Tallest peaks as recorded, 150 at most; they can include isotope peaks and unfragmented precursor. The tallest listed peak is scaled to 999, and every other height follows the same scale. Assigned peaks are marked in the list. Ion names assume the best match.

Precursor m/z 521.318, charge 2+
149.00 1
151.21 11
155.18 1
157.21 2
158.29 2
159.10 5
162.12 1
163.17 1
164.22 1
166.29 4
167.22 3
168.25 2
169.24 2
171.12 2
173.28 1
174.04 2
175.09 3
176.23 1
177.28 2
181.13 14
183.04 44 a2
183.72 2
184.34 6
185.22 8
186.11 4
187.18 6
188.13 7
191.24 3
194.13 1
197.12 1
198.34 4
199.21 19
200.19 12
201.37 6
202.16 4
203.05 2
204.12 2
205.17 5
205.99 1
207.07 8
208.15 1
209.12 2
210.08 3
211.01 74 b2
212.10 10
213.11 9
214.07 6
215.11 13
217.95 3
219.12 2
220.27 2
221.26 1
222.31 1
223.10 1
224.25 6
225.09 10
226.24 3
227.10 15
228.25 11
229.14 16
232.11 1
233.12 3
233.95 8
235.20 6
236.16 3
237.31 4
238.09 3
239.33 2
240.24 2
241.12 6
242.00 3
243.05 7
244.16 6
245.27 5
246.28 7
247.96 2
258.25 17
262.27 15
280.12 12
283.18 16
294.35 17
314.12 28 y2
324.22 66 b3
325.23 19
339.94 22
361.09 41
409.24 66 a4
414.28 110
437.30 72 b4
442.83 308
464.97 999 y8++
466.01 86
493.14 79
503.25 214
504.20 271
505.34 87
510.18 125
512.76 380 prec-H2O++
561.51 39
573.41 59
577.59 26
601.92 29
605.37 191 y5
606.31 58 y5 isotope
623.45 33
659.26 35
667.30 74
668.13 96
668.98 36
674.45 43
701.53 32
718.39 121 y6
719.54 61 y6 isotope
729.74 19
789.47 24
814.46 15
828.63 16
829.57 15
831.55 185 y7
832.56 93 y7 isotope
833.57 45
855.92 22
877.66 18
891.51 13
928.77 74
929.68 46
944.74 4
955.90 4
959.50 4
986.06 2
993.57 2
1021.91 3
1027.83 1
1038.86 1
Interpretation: LPLISGFYK[Label:2H(4)] (prob. 0.99)
Modifications: a SILAC label on K9
Chemical formula: C52H76[2H]4N10O12
Calculated monoisotopic mass: 1040.6208 Da
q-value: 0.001
Protein: DNA-dependent protein kinase catalytic subunit (PRKDC, P78527)
Observed mass: 1040.621 Da

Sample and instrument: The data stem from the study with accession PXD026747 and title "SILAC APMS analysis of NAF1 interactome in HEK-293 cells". The biological source of the sample is Homo sapiens. Sample details: strain: Flp-In T-REx 293; material: cells; time: 3 h induction. The sample was digested using trypsin. Recorded on LTQ Orbitrap Elite. Expect fragment mass errors of up to 0.5 m/z.